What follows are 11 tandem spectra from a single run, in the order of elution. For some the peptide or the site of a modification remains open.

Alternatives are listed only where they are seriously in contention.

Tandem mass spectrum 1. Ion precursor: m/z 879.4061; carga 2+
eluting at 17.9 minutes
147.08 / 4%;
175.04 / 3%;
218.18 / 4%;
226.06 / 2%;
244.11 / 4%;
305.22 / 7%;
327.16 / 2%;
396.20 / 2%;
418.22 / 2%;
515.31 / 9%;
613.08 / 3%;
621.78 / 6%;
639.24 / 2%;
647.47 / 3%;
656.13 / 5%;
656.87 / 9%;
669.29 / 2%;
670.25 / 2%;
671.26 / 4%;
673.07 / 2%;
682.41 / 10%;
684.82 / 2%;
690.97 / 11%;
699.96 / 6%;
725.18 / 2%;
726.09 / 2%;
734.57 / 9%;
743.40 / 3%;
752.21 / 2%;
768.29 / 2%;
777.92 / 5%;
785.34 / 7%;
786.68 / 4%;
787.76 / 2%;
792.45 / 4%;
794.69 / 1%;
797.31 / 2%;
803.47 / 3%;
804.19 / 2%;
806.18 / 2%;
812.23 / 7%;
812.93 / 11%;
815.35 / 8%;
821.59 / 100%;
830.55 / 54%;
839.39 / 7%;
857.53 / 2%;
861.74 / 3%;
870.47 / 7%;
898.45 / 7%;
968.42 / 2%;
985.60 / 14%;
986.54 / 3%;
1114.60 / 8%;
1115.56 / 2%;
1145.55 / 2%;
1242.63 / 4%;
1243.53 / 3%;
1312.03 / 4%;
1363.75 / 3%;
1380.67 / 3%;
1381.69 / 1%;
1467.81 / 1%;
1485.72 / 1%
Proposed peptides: {"SSSSS[+79.9663]QESLNRPLSAK": 0.80, "SSSS[+79.9663]SQESLNRPLSAK": 0.10}
Peak annotations under the best match: b2 at 175.04, y2 at 218.18, b3-H2O at 244.11, y3 at 305.22, y5 at 515.31, y6 at 671.26, y13-H3PO4++ at 699.96, y14-H3PO4++ at 743.40, y7 at 785.34, y14++ at 792.45, precursor-H3PO4++ at 830.55, precursor-H2O++ at 870.47, y8 at 898.45, y9-NH3 at 968.42, y9 at 985.60, y9 isotope at 986.54, y10 at 1114.60, y10 isotope at 1115.56, b11-H3PO4 at 1145.55, y14-H3PO4 at 1485.72

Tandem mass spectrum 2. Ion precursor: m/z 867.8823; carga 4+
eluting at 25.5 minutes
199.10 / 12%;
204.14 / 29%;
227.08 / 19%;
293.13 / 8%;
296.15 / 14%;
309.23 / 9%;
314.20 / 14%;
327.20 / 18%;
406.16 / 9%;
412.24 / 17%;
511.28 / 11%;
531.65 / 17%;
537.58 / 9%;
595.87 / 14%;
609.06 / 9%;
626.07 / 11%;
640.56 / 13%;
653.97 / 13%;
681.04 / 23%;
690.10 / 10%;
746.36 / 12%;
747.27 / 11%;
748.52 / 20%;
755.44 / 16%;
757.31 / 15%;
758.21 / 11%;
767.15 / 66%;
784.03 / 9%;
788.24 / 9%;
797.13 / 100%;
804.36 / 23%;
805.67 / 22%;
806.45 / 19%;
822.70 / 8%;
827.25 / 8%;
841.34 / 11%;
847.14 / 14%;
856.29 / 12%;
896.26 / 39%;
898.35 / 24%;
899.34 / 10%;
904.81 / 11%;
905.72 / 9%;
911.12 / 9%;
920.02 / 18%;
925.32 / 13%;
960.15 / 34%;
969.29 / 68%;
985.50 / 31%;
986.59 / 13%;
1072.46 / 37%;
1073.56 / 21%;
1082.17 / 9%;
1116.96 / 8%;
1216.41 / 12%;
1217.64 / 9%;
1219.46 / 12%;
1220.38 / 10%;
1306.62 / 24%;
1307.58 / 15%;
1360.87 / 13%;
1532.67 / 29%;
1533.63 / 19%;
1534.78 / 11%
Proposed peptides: {"RTNSDS[+79.9663]ALHQSTMTPTQPESFSSGSQDVHQK": 0.60, "RTNS[+79.9663]DSALHQSTMTPTQPESFSSGSQDVHQK": 0.25, "RT[+79.9663]NSDSALHQSTMTPTQPESFSSGSQDVHQK": 0.10}
Peak annotations under the best match: y3 at 412.24, y4 at 511.28, b9++ at 531.65, b10++ at 595.87, y12++ or y18+++ at 653.97, b13++ at 755.44, b14-H3PO4++ at 757.31, b21-H3PO4+++ or y14++ at 767.15, y22-H2O+++ or b14-H2O++ at 797.13, b15-H3PO4++ or b14++ at 805.67, y7 at 841.34, b16-H2O++ or b16-NH3++ at 896.26, y8 at 898.35, y8 isotope at 899.34, b16++ at 904.81, b17-H3PO4++ at 920.02, b8 at 925.32, b17++ at 969.29, y9 at 985.50, y9 isotope at 986.59, y10 at 1072.46, y10 isotope at 1073.56, b19++ at 1082.17, y11 at 1219.46, y11 isotope at 1220.38, y12 at 1306.62, y12 isotope at 1307.58, y14 at 1532.67, y14 isotope at 1533.63

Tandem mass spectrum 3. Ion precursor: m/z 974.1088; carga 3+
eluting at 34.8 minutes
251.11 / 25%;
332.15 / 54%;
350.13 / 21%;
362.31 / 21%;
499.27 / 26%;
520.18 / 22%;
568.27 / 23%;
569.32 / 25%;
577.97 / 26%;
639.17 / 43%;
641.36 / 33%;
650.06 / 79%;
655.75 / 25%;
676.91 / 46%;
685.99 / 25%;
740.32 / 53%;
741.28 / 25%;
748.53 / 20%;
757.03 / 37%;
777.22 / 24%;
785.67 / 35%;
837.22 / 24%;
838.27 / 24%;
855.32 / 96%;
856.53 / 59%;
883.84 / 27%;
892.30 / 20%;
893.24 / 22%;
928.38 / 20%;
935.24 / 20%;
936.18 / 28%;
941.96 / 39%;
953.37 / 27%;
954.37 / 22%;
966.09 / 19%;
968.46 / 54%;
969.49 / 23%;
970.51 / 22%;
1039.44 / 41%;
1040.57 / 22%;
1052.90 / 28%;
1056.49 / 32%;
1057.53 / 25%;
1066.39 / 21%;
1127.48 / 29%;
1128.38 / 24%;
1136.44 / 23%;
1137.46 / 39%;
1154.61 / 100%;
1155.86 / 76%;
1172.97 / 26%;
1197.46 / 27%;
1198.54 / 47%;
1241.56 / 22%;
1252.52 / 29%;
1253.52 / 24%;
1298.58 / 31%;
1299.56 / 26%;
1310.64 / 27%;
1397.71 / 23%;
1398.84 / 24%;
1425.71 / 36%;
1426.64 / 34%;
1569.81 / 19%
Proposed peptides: {"YSVLQQHAEANGVDGVDALDTAS[+79.9663]HTNK": 0.95}
Peak annotations: b2 at 251.11, b3-H2O at 332.15, b3 at 350.13, y3 at 362.31, y4 at 499.27, y5-H3PO4 at 568.27, y10++ at 569.32, y11-H3PO4++ at 577.97, b12++ at 650.06, y13-H3PO4++ at 655.75, y7-H3PO4 at 740.32, y7-H3PO4 isotope at 741.28, b14++ at 757.03, b15++ at 785.67, y7 at 838.27, y8-H3PO4 at 855.32, b17++ at 892.30, b18++ at 928.38, y8 at 953.37, y10-H3PO4 or b9-NH3 at 1039.44, b9 at 1056.49, b9 isotope at 1057.53, y9 at 1066.39, b10 at 1127.48, b10 isotope at 1128.38, y10 at 1137.46, y11-H3PO4 at 1154.61, b11 at 1241.56, y11 at 1252.52, y11 isotope at 1253.52, b12 at 1298.58, b12 isotope at 1299.56, y13-H3PO4 at 1310.64, b13 at 1397.71, b13 isotope at 1398.84, b15 at 1569.81

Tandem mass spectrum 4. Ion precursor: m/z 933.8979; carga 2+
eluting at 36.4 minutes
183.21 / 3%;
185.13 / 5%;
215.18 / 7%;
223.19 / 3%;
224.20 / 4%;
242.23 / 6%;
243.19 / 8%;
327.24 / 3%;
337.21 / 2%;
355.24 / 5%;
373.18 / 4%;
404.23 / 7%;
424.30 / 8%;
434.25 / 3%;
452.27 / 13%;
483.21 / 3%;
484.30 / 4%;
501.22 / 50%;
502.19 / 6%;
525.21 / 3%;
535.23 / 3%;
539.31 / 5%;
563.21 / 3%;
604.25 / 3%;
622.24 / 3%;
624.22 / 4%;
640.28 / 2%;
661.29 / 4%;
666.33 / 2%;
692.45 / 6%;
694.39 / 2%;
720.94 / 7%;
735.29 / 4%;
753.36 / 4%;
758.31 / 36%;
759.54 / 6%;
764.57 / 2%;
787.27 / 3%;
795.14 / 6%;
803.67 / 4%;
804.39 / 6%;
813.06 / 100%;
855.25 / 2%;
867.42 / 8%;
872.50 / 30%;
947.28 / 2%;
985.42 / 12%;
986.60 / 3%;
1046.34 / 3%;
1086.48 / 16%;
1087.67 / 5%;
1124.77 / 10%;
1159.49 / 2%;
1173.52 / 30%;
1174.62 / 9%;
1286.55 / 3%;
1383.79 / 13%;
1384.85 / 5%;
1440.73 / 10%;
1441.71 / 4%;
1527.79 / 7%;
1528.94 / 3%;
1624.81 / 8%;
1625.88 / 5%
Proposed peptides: {"SWHNVYC[+57.0215]VINNQEM[+15.9949]G": 0.90}
Peak annotations: y2 at 223.19, b4 at 525.21, b5 at 624.22, b12++ at 758.31, b6 at 787.27, y7-NH3 at 804.39, b7 at 947.28, b8 at 1046.34, b9 at 1159.49

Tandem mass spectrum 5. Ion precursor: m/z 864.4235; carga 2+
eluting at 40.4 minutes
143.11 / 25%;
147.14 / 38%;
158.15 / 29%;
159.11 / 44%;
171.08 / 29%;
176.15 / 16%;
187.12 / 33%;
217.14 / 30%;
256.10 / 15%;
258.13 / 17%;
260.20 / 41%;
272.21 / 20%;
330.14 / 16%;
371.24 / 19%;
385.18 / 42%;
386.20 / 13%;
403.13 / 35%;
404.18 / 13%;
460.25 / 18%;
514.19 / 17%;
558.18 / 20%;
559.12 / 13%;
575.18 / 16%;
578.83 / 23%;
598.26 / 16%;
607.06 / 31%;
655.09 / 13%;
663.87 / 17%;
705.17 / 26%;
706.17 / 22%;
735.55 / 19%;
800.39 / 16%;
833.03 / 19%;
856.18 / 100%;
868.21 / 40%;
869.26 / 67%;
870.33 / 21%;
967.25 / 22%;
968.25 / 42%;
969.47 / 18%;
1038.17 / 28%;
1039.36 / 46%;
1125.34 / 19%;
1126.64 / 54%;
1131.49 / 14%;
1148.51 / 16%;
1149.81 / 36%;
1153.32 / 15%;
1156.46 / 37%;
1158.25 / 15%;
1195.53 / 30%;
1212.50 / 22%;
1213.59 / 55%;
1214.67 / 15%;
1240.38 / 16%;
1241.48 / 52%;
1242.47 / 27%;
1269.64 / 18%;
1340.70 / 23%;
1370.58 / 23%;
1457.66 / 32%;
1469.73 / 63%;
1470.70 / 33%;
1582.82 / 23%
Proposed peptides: {"WDGESHALAWSIDLK": 0.40}
Peak annotations: y1 at 147.14, y2 at 260.20, a4 at 460.25, y5-NH3 or b5-NH3 at 558.18, b5 at 575.18, b9 at 967.25, b10 at 1153.32, a11 at 1212.50, b11 or y11 at 1240.38

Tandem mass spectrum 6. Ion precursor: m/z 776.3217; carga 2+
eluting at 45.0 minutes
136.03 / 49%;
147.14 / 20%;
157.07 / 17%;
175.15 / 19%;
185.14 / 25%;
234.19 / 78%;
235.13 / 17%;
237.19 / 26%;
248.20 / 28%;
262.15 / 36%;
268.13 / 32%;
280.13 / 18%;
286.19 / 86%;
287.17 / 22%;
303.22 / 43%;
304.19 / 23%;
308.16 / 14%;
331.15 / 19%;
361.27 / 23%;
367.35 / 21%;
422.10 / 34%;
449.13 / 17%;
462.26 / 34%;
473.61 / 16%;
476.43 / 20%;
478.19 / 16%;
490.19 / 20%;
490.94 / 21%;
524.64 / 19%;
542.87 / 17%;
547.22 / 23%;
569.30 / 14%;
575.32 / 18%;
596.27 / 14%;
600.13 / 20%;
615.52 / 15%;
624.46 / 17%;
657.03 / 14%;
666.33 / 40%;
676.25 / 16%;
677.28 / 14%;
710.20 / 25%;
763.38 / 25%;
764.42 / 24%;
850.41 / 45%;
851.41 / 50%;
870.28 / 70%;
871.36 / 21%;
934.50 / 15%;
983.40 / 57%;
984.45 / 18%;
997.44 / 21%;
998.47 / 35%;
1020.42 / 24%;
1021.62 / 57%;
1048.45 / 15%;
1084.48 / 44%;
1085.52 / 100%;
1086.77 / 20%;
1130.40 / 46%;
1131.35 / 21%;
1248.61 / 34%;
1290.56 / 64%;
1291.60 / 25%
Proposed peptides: {"[+57.0215]-GFC[+57.0215]FLC[+57.0215]YEDQR": 0.70}
Peak annotations: immonium Y at 136.03, y1-H2O at 157.07, y1 at 175.15, a2 at 234.19, b2 at 262.15, y2 at 303.22, b3 at 422.10, y4 at 547.22, b4 at 569.30, y5 at 710.20, y6 at 870.28, y6 isotope at 871.36, y7 at 983.40, y7 isotope at 984.45, y8 at 1130.40, y8 isotope at 1131.35, y9 at 1290.56, y9 isotope at 1291.60

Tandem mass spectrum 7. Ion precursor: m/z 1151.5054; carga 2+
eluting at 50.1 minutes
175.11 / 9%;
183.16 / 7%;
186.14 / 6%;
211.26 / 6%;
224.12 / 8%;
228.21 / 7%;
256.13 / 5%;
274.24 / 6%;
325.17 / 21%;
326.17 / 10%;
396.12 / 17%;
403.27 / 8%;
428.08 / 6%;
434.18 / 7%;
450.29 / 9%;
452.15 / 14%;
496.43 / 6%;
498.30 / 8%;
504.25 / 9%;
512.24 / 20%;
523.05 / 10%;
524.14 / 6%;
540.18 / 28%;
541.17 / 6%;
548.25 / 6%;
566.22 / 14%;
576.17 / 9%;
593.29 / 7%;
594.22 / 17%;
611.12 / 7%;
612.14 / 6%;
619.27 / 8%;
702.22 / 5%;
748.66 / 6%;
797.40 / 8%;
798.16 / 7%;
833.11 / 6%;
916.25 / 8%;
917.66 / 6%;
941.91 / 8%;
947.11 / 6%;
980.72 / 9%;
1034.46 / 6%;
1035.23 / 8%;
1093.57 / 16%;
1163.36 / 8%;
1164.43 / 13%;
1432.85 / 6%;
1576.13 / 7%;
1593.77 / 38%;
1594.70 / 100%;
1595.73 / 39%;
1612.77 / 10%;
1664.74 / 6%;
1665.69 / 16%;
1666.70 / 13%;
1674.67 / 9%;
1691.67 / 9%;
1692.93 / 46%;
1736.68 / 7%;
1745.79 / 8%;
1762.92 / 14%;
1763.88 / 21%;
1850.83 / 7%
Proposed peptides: {"GSPLNAAPYGIES[+79.9663]MSQDTEVR": 0.60, "GSPLNAAPYGIESMS[+79.9663]QDTEVR": 0.35}
Peak annotations under the best match: y1 at 175.11, b3-H2O at 224.12, y2-H2O at 256.13, y2 at 274.24, y3 at 403.27, b5-NH3 at 452.15, y4 at 504.25, a6 at 512.24, b6-NH3 at 523.05, b6 at 540.18, b6 isotope at 541.17, b7-H2O at 593.29, b7-NH3 at 594.22, b7 at 611.12, y5 at 619.27, y14-H3PO4++ at 797.40, y15-H3PO4++ at 833.11, y16++ at 917.66, y9-H3PO4 at 1034.46, y10-H3PO4 at 1163.36, y14-H3PO4 at 1593.77, y13 at 1594.70, y13 isotope at 1595.73, y15-H3PO4 at 1664.74, b16-H2O at 1665.69, y14-NH3 at 1674.67, y14 at 1691.67, y15-NH3 at 1745.79, y15 at 1762.92

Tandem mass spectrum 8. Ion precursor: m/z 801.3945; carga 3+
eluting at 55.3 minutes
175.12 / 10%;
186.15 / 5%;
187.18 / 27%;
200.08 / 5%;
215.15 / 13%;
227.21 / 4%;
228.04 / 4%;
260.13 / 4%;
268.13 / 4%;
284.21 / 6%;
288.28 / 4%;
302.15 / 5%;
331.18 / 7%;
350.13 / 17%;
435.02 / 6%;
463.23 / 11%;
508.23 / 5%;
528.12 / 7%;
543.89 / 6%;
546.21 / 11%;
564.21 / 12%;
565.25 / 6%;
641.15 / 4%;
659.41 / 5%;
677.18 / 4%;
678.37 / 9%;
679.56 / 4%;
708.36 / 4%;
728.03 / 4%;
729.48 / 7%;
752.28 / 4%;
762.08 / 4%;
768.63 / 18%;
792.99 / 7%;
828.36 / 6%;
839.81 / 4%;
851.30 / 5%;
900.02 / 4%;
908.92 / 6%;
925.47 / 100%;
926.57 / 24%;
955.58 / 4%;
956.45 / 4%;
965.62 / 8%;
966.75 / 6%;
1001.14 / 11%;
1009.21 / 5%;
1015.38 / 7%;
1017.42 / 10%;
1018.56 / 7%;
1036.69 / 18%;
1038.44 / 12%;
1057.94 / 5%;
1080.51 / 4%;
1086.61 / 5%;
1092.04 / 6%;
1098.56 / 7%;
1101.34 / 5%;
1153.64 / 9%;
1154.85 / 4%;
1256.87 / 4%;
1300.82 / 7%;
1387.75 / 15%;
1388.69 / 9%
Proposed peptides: {"AMQAALDSVVC[+57.0215]HTPLNN[+0.9840]LGFSR": 0.25, "AMQAALDSVVC[+57.0215]HTPLN[+0.9840]NLGFSR": 0.15}
Peak annotations under the best match: y1 at 175.12, b3 at 331.18, y16++ at 908.92, y17++ at 965.62, y18++ at 1001.14, y19++ at 1036.69

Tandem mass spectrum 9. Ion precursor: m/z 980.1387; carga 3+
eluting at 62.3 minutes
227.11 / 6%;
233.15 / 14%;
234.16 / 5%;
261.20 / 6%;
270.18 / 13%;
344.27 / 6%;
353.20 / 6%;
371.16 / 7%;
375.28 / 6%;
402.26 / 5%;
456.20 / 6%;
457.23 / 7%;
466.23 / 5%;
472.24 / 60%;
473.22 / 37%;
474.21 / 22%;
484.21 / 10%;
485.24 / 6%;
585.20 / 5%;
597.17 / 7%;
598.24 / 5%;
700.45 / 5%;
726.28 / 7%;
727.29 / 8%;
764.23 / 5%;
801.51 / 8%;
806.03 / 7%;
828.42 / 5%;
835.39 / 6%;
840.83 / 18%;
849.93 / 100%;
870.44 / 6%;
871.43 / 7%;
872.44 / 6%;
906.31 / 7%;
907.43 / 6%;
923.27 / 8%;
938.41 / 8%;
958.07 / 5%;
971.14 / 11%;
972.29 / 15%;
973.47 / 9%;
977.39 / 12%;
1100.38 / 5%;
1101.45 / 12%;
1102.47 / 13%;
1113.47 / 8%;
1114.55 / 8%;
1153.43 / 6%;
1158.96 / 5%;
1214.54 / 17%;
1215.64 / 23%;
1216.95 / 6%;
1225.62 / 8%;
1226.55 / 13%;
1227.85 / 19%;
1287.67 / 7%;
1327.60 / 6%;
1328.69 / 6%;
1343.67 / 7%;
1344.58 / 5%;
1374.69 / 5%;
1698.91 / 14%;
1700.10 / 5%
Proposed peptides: {"YM[+15.9949]SLAVC[+57.0215]ELDQPGLGPLVAAAC[+57.0215]SDGAVR via the M+2 peak": 0.65}
Peak annotations: y4 at 402.26, y7 at 764.23, y17++ at 806.03, y8 at 835.39, y9 at 906.31, y10 at 977.39, b25-H2O++ at 1287.67, y14 at 1343.67, y14 isotope at 1344.58

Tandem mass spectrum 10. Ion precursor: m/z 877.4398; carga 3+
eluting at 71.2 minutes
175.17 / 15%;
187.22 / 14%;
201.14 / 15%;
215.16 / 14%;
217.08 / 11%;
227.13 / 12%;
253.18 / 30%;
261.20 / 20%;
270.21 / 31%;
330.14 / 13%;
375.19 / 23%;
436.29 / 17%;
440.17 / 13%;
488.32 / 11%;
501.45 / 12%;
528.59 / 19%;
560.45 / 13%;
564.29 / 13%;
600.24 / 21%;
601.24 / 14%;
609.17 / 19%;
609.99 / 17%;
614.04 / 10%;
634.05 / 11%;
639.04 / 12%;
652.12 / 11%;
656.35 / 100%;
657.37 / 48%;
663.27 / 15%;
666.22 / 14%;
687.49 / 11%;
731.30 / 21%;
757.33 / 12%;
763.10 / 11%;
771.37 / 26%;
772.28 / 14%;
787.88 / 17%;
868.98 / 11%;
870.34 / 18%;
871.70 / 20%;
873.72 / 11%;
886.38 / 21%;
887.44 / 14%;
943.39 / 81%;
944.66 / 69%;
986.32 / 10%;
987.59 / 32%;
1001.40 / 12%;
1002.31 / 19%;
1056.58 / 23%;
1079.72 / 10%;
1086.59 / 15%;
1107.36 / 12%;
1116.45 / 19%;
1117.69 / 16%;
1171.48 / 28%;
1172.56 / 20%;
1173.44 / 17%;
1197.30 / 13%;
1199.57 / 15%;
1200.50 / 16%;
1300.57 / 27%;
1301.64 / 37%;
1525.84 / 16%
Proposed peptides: {"LRPS[+79.9663]PGSLLDTIEDLGDDPALSLR": 0.90}
Peak annotations: y1 or b3-H2O++ at 175.17, b2 at 270.21, y3 at 375.19, b4-H3PO4 at 436.29, y4 at 488.32, b9++ at 501.45, b11-H3PO4++ at 560.45, b11++ at 609.17, y6 at 656.35, y6 isotope at 657.37, y7 at 771.37, y7 isotope at 772.28, b14++ at 787.88, b8-H2O at 870.34, y8 at 886.38, y8 isotope at 887.44, y9 at 943.39, b19-H3PO4++ at 987.59, b9 at 1001.40, y10 at 1056.58, b21-H3PO4++ at 1079.72, b10 at 1116.45, y11 at 1171.48, y11 isotope at 1172.56, b11-H2O at 1199.57, b11-NH3 at 1200.50, y12 at 1300.57

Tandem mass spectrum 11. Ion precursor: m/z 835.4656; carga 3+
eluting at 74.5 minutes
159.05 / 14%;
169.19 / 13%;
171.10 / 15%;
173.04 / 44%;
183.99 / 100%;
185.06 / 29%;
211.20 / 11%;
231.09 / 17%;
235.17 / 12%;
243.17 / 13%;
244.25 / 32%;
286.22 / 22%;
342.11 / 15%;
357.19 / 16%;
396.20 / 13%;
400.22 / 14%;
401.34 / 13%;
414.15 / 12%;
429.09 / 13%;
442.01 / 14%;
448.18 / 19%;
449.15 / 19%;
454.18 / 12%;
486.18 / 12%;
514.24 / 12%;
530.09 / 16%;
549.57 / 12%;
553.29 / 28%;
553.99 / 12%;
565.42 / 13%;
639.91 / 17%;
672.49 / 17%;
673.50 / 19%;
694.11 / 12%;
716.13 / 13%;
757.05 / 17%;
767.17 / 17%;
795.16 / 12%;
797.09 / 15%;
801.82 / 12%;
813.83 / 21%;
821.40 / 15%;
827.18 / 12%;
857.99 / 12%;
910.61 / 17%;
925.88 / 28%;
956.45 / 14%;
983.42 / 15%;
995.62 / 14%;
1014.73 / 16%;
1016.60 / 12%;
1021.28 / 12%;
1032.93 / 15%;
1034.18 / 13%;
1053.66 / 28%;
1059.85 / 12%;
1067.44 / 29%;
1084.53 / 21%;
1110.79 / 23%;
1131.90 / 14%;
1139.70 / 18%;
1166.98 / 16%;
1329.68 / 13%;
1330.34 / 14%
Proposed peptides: {"TALLDAAGVASLLTTAEVVVTEIPK, carrying a sodium ion in place of a proton (+21.982 Da) at an undetermined site": 0.25}
Peak annotations: b2 at 173.04, y2 at 244.25, b3 at 286.22, y3 at 357.19, y4 at 486.18, b5 at 514.24, y10++ at 553.99, y21++ at 1053.66, y23++ at 1166.98

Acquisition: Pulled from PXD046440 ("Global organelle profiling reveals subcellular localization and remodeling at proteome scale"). The study's record names Homo sapiens and Human coronavirus OC43. Experimental condition: strain: HEK293; material: cells. Digestion: trypsin. Spectra were recorded on Orbitrap Fusion Lumos using HCD fragmentation. Fragment m/z values are accurate only to about 0.5.